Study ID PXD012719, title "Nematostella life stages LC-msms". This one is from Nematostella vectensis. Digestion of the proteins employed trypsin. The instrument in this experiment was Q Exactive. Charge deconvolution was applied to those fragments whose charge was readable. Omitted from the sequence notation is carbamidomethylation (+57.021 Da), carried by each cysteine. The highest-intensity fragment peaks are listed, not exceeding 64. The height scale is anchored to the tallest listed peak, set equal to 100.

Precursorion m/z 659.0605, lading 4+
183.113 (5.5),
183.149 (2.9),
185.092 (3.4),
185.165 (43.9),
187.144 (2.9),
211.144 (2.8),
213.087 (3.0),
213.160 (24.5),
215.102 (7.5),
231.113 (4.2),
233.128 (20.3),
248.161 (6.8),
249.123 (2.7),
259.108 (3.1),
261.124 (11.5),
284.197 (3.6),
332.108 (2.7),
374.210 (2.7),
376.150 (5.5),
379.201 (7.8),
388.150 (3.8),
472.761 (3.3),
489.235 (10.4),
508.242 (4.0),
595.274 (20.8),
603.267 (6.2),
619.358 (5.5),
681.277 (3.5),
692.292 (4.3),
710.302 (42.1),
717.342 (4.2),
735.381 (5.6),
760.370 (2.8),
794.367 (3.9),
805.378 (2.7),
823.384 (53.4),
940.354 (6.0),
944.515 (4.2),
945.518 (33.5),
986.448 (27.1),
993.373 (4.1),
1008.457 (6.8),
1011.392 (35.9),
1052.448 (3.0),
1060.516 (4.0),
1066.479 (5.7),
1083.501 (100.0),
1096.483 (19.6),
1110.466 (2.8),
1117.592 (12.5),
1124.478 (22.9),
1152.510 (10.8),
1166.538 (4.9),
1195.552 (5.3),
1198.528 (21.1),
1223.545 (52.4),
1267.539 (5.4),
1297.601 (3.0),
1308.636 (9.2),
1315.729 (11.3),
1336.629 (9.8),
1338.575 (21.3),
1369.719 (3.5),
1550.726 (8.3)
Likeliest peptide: LVADGSPHCGTAGIVDPYLDSEMTK [confident]
Calculated mass: 2632.2149 Da | Share of listed intensity explained: 66% | Bonds covered: 13 of 24 | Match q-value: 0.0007 | Precursor neutral mass: 2632.213 Da
Annotation:
185.09	SP internal
185.17	a(2)
213.09	DP internal
213.16	b(2)
215.10	VD internal
233.13	PY-CO internal
248.16	y(2)
261.12	PY internal
284.20	b(3)
332.11	DSE internal
374.21	PYL internal
376.15	DPY internal
379.20	y(3)
489.24	DPYL internal
508.24	y(4)
595.27	y(5)
603.27	b(13)-H2O++
692.29	y(6)-H2O
710.30	y(6)
805.38	y(7)-H2O
823.38	y(7)
986.45	y(8)
1066.48	y(9)-NH3
1083.50	y(9)
1195.55	a(13)
1198.53	y(10)
1223.55	b(13)
1297.60	y(11)
1308.64	a(14)
1336.63	b(14)
1550.73	b(16)